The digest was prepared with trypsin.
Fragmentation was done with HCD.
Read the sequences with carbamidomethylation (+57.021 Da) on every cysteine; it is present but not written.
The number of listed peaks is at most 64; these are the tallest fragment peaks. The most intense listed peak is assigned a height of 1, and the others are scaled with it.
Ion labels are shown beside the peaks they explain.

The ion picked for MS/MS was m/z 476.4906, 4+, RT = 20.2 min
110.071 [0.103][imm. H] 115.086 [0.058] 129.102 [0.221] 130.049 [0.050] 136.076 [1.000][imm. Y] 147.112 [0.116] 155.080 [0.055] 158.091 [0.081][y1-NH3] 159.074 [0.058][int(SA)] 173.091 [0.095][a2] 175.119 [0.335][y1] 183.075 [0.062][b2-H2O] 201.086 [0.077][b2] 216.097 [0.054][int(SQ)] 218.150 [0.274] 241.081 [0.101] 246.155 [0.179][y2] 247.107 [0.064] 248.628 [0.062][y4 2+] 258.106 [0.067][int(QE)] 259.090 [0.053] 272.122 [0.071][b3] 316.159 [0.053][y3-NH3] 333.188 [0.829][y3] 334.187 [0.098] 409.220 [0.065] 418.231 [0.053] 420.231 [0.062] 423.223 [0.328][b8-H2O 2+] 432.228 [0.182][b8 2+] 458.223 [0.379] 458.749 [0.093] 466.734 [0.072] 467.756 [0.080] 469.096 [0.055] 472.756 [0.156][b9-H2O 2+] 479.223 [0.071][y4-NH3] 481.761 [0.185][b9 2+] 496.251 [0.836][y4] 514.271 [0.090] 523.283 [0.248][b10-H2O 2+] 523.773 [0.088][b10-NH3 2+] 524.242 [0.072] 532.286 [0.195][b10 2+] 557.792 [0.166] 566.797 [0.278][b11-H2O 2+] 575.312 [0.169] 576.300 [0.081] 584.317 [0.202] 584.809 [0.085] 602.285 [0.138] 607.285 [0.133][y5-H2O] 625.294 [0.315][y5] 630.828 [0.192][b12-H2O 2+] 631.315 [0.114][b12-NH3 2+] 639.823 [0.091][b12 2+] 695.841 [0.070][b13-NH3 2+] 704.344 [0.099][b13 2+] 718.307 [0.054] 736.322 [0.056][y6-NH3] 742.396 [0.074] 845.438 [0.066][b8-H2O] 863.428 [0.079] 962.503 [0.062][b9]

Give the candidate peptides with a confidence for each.
EAAAHRVQVTSQEYSAR
Chance of being right: 99%
Competing matches: none